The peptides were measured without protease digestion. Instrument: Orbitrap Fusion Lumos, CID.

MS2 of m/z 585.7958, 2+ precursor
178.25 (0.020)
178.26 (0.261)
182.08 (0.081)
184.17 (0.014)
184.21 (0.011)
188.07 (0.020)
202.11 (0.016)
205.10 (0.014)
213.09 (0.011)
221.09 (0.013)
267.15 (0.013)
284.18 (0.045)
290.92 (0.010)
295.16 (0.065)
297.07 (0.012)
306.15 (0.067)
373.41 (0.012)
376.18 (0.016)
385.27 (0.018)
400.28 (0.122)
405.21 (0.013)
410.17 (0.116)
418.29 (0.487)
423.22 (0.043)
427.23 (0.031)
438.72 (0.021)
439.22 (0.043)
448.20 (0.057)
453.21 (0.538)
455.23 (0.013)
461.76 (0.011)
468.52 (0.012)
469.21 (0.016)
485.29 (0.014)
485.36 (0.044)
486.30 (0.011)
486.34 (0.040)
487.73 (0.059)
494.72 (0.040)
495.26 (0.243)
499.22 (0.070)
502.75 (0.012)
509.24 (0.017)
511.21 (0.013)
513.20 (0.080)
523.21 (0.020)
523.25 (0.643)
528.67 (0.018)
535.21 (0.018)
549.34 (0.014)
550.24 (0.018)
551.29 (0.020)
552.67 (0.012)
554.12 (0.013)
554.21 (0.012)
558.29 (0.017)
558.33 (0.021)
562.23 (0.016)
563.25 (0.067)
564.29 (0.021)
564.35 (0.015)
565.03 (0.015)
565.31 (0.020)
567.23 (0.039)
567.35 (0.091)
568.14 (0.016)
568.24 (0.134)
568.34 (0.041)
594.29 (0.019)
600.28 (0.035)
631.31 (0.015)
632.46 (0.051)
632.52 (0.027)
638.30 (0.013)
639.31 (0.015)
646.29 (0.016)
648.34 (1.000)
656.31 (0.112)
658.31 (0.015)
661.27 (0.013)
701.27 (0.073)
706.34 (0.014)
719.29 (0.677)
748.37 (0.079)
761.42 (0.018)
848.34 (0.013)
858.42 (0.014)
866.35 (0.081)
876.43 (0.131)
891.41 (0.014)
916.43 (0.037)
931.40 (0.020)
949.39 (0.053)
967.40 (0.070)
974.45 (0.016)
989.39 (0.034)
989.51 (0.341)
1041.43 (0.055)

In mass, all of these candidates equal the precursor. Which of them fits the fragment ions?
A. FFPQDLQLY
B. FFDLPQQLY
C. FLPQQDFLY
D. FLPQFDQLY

Answer B: FFDLPQQLY. Ion matches (b and y): 6 for A, 11 for B, 4 for C and 6 for D.

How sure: 0.99
Explained peaks: [(182.08, "y1"), (295.16, "y2"), (423.22, "y3"), (551.29, "y4"), (648.34, "y5"), (761.42, "y6"), (410.17, "b3"), (523.25, "b4"), (748.37, "b6"), (876.43, "b7"), (989.51, "b8"), (405.21, "y3-H2O"), (631.31, "y5-NH3"), (858.42, "b7-H2O"), (267.15, "a2"), (495.26, "a4"), (376.18, "internal FDL")]
Likely also present: EEPESFFTW, charge 2, m/z 586.25; its peaks: y1 205.10, y2 306.15, y3 453.21, y4 600.28, b6 719.29, b7 866.35, b8 967.40